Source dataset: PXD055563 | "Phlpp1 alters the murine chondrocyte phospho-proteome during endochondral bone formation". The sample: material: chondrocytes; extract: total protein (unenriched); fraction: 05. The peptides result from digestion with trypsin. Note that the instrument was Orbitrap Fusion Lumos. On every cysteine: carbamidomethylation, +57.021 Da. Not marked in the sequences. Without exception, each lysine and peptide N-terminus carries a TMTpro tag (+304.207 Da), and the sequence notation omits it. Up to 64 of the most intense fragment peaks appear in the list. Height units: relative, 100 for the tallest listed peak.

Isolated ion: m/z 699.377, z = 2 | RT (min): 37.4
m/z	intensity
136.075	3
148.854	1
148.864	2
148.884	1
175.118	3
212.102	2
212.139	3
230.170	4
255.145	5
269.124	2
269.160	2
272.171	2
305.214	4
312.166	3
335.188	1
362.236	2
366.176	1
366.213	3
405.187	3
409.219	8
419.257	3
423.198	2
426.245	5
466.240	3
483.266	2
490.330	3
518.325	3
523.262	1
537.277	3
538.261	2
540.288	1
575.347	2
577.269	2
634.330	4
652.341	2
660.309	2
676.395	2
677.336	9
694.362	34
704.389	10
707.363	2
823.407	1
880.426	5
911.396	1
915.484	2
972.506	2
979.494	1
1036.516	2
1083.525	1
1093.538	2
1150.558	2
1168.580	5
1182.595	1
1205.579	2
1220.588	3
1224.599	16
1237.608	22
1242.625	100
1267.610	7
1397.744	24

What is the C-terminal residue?
Arginine, i.e. R.

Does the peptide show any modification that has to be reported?
No, none.

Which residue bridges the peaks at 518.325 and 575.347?
The residue mass of glycine (G) is 57.021, which matches the gap of 57.022.

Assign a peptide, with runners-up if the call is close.
  GGVGEPGGGPGPR: near certain

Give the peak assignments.
y1+ at 175.118, y2+ at 272.171, y4+ at 426.245, y5+ at 483.266, y6+ at 540.288, y8+ at 694.362, y9+ at 823.407, y10+ at 880.426, y11+ at 979.494, y12+ at 1036.516, b1+ at 362.236, b2+ at 419.257, b3+ at 518.325, b4+ at 575.347, b5+ at 704.389, b8+ at 915.484, b9+ at 972.506, y2-NH3+ at 255.145, y3-NH3+ at 312.166, y4-NH3+ at 409.219, y5-NH3+ at 466.240, y6-NH3+ at 523.262, y8-NH3+ at 677.336, a3+ at 490.330, a5+ at 676.395, p+ at 1397.744, int. PGG at 212.102, int. PGGG at 269.124, int. PGGGP at 366.176, int. PGGGPG at 423.198, whole tag at 305.214

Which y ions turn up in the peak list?
y1, y2, y4, y5, y6, y8, y9, y10, y11 and y12.

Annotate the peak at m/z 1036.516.
m/z 1036.516, ion y12+, the last 12 residues (GVGEPGGGPGPR), charge 1+.

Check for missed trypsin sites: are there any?
No site was missed.

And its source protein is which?
Fatty acid desaturase 3 (Fads3, Q9JJE7), residues 2 to 14.